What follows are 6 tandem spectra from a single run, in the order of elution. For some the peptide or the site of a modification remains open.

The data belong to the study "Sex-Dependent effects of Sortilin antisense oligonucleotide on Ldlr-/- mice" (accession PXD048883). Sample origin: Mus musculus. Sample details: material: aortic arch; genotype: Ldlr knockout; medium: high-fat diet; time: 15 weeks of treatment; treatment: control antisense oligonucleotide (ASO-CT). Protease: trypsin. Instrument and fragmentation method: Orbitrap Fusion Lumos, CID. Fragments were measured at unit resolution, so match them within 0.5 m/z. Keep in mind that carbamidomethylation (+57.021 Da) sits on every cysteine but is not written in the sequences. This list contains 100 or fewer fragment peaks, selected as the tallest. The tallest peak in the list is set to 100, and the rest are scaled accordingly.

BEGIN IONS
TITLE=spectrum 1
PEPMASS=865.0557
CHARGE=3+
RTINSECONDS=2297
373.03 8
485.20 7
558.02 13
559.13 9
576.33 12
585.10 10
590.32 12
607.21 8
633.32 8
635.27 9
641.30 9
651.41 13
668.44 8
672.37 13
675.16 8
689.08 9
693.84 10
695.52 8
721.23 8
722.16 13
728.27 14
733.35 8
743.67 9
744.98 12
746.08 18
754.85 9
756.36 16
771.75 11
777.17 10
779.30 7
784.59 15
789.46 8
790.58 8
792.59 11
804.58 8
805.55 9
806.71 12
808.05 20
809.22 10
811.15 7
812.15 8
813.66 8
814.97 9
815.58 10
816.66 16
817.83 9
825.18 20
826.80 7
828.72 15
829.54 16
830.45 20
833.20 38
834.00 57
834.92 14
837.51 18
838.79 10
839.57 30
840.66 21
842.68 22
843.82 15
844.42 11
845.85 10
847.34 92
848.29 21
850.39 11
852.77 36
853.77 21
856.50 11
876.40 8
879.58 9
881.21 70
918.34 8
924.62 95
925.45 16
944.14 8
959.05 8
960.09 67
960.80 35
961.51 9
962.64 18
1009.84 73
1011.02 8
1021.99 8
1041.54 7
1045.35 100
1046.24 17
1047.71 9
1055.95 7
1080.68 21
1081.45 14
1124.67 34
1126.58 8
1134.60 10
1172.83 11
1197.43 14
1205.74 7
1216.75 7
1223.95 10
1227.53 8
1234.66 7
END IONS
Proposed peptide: CGQ[Deamidated]SAAVASPGGSIDSRDAEMPATEK
Est. probability: 70%
Neutral mass: 2592.145 Da
Ion assignments: 576.33 (b6+), 728.27 (b8-H2O+), 833.20 (b9+), 876.40 (y8+), 881.21 (y17++), 924.62 (y18++), 960.09 (y19++), 1009.84 (y20++), 1045.35 (y21++), 1080.68 (y22++), 1223.95 (b25++), 1227.53 (b14-NH3+), 1234.66 (y11+)

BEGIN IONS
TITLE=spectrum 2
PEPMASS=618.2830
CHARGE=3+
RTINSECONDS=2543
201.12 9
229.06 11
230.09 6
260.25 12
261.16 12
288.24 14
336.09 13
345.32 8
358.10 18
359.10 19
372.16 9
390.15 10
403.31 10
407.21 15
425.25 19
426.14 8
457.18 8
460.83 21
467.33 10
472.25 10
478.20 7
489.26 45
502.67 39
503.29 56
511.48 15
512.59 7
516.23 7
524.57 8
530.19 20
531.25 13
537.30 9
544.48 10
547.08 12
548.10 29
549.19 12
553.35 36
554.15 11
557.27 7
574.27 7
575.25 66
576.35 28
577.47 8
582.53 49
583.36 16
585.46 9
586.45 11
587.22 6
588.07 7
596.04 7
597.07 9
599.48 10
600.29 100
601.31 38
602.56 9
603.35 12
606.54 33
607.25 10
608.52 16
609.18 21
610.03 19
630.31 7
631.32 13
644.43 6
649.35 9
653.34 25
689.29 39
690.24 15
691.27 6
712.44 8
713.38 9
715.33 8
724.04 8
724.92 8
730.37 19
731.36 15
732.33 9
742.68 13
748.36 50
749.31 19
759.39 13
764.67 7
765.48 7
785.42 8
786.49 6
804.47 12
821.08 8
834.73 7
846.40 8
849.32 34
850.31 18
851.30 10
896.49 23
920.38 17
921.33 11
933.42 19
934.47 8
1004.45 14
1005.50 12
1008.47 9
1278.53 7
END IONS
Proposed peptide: SPYTVTVGQACNPAACR[Deamidated]
Est. probability: 75%
Neutral mass: 1851.827 Da
Ion assignments: 288.24 (y5++), 336.09 (y2+), 345.32 (y6++), 390.15 (y3-NH3+), 403.31 (b8++), 407.21 (y3+), 425.25 (y7++), 460.83 (y8++), 467.33 (b9++), 478.20 (y4+), 502.67 (b10++), 553.35 (y10++), 557.27 (y5-H2O+), 575.25 (y5+), 576.35 (y5+ isotope), 582.53 (b11++), 631.32 (b6-H2O+), 644.43 (y12-H2O++), 649.35 (b6+), 653.34 (y12++), 689.29 (y6+), 690.24 (y6+ isotope), 724.04 (b14++), 730.37 (b7-H2O+), 748.36 (b7+), 749.31 (b7+ isotope), 759.39 (b15++), 834.73 (y15++), 849.32 (y7+), 850.31 (y7+ isotope), 920.38 (y8+), 921.33 (y8+ isotope), 933.42 (b9+), 934.47 (b9+ isotope), 1004.45 (b10+), 1278.53 (b12+)

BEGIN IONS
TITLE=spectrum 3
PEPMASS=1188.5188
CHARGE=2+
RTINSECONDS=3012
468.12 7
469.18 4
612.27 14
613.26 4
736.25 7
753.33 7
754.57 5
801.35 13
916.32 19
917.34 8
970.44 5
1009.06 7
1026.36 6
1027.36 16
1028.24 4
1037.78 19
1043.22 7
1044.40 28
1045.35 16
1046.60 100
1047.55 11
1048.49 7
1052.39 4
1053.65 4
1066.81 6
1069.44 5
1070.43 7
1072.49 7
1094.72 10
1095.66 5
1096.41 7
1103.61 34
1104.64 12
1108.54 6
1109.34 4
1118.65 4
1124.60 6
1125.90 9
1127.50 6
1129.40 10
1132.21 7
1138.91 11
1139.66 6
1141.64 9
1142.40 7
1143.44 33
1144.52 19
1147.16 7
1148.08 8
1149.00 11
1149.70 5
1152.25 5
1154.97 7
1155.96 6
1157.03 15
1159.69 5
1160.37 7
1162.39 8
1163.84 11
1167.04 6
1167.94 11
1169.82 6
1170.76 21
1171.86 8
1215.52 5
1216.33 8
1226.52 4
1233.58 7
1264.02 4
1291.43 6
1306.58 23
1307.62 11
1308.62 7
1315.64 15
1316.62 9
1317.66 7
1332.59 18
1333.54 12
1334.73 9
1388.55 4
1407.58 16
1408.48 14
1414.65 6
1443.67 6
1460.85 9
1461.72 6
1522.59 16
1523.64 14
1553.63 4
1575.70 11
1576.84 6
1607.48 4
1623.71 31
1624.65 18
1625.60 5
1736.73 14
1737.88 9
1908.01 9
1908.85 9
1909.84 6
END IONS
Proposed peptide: no peptide assigned
Neutral mass: 2375.023 Da

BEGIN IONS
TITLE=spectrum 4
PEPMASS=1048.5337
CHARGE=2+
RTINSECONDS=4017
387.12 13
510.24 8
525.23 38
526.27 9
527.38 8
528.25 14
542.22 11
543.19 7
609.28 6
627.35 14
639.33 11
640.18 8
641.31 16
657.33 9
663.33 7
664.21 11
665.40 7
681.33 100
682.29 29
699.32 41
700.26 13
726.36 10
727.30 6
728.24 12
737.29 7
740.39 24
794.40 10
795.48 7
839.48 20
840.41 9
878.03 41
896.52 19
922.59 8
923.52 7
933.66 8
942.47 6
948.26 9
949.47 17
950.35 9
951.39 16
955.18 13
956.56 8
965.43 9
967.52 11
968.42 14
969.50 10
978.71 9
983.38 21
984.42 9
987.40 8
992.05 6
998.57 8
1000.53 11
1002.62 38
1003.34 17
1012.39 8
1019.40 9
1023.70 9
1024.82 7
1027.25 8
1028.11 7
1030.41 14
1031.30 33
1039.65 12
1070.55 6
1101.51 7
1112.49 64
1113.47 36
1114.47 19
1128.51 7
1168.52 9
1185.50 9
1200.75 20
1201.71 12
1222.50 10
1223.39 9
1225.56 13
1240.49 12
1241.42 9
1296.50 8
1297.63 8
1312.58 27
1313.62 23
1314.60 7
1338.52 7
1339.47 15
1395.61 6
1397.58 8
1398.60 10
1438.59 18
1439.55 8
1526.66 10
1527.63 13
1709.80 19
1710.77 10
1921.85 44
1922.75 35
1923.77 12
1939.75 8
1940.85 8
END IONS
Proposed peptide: LVEWIVVQ[Deamidated]CGPDVGRPDR
Est. probability: 85%
Calculated monoisotopic mass: 2095.0521 Da; Backbone bonds with an ion: 11 of 17; Organism: Mus musculus; Neutral mass: 2095.053 Da; Residues whose order the peaks leave open: Q8-G10, P11-D12, V13-R15, P16-D17
Ion assignments: 387.12 (y3+), 510.24 (b4-H2O+), 525.23 (y4-H2O+), 526.27 (y4-H2O+ isotope), 528.25 (b4+), 641.31 (b5+), 681.33 (y6-H2O+), 699.32 (y6+), 700.26 (y6+ isotope), 728.24 (y13++), 740.39 (b6+), 839.48 (b7+), 840.41 (b7+ isotope), 878.03 (y15++), 942.47 (y16++), 951.39 (b8-NH3+ or y9-NH3+), 968.42 (y9+ or b8+), 992.05 (y17++), 1039.65 (precursor-H2O++), 1168.52 (b10-NH3+), 1185.50 (b10+), 1240.49 (y11-NH3+), 1241.42 (y11-NH3+ isotope), 1338.52 (y12-H2O+), 1397.58 (b12+), 1438.59 (y13-NH3+), 1439.55 (y13-NH3+ isotope), 1709.80 (b15+), 1710.77 (b15+ isotope), 1921.85 (b17+), 1922.75 (b17+ isotope)

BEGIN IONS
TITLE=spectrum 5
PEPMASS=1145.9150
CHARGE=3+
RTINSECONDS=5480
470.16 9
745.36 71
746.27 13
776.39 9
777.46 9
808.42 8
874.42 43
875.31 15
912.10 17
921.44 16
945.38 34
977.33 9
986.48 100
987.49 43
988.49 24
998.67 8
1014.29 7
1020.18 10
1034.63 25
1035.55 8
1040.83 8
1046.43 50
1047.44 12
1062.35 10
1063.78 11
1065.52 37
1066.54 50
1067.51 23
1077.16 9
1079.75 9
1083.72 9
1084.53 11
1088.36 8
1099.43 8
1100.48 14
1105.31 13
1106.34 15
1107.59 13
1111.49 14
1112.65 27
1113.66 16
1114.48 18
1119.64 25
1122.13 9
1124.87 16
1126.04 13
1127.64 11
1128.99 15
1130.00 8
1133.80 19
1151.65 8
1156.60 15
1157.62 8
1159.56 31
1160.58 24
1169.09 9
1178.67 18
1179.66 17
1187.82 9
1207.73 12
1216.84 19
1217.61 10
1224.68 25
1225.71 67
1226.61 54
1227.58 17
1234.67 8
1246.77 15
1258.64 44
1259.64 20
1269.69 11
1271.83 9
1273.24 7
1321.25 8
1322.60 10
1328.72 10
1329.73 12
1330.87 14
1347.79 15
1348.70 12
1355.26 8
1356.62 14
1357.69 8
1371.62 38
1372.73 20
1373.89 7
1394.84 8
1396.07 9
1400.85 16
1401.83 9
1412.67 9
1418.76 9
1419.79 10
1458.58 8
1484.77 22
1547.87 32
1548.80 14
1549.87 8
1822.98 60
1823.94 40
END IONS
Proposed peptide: ALDRN[Deamidated]GDGVVDIGELQQGLQSLGIPLGQDAEEK
Est. probability: 85%
Calculated monoisotopic mass: 3434.7165 Da; Backbone bonds with an ion: 11 of 32; Organism: Mus musculus; Neutral mass: 3434.723 Da; Residues whose order the peaks leave open: A1-D3, R4-V10, D11-G13, L15-L19, P25-L26, G27-K33
Ion assignments: 776.39 (y7+), 986.48 (y9+), 987.49 (y9+ isotope), 998.67 (b10+), 1046.43 (y30+++), 1077.16 (y20++), 1084.53 (b21++ or y31+++), 1099.43 (y10+), 1156.60 (y11+), 1157.62 (y11+ isotope), 1169.09 (b23++), 1216.84 (b24-H2O++), 1225.71 (b24++), 1269.69 (y12+), 1330.87 (b26++), 1356.62 (y13+), 1357.69 (y13+ isotope), 1394.84 (b14-H2O+), 1412.67 (b14+), 1484.77 (y14+)

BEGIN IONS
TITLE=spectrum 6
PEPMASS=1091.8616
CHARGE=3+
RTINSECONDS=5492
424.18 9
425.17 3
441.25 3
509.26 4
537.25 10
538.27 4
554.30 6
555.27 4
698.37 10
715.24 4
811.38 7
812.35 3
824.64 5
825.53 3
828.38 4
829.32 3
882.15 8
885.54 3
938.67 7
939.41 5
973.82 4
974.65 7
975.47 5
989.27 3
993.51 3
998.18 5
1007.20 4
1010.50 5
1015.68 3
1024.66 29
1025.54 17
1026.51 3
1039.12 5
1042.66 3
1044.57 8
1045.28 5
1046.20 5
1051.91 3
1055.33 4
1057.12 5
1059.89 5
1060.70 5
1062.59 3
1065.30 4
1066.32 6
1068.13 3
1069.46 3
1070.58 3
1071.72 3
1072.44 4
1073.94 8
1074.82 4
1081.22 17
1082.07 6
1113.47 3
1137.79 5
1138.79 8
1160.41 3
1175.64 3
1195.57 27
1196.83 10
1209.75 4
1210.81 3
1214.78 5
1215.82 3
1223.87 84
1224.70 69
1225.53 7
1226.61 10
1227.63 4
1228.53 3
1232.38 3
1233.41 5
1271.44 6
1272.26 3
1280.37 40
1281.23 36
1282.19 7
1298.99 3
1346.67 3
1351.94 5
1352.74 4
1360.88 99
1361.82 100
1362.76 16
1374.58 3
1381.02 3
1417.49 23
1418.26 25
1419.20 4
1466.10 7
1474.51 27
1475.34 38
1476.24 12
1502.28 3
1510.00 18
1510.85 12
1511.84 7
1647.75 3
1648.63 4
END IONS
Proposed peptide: AAIAN[Deamidated]LCIGDLITAIDGEDTSSMTHLEAQNK
Est. probability: 70%
Neutral mass: 3272.563 Da
Ion assignments: 424.18 (b5-H2O+), 537.25 (b6-H2O+), 698.37 (b7-NH3+), 828.38 (b8+), 885.54 (b9+), 1024.66 (y19++), 1081.22 (y20++), 1113.47 (b11+), 1137.79 (y21++), 1223.87 (y23++), 1226.61 (b12+), 1280.37 (y24++), 1346.67 (y12+), 1474.51 (y27++), 1510.00 (y28++), 1647.75 (y15+)